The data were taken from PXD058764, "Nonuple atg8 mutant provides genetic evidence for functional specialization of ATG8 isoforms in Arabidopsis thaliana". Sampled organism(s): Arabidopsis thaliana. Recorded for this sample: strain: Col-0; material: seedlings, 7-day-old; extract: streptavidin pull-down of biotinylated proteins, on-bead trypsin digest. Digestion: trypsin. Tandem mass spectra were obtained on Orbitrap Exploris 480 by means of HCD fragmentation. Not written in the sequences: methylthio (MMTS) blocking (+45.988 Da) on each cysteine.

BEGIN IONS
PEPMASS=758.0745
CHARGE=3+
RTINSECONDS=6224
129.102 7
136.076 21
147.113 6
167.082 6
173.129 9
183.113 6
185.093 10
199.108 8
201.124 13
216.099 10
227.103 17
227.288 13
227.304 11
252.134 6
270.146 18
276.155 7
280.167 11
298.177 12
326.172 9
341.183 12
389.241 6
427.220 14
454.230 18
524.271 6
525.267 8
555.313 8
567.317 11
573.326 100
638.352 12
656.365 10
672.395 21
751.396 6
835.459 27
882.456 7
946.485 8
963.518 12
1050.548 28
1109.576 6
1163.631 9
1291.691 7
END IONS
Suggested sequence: LSSAPSLPEVQLSQYVPSLEK
Confidence: 0.99
Lower-ranked matches: none
Modified residues: none
Precursor error: +0.8 ppm
Bond coverage: 13 of 20
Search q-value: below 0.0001
Order taken from the database: L1-S2, S3-L7, P8-E9, P17-S18
Annotated peaks: 129.10 (y1-H2O), 136.08 (immonium Y), 147.11 (y1), 167.08 (internal-PS-H2O), 173.13 (a2), 183.11 (b2-H2O), 185.09 (internal-PS), 199.11 (internal-PE-CO), 201.12 (b2), 216.10 (internal-SQ), 227.10 (internal-PE), 270.15 (b3-H2O), 276.16 (y2), 280.17 (internal-PSL-H2O), 298.18 (internal-PSL), 326.17 (internal-PEV), 341.18 (b4-H2O), 389.24 (y3), 427.22 (internal-SLPE), 454.23 (internal-PEVQ), 524.27 (internal-PSLPE), 525.27 (b6-H2O), 555.31 (y5-H2O), 567.32 (internal-PEVQL), 573.33 (y5), 638.35 (b7-H2O), 656.37 (b7), 672.40 (y6), 751.40 (y13-H2O²⁺), 835.46 (y7), 882.46 (b9), 946.49 (y8-NH3), 963.52 (y8), 1050.55 (y9), 1109.58 (b11), 1163.63 (y10), 1291.69 (y11)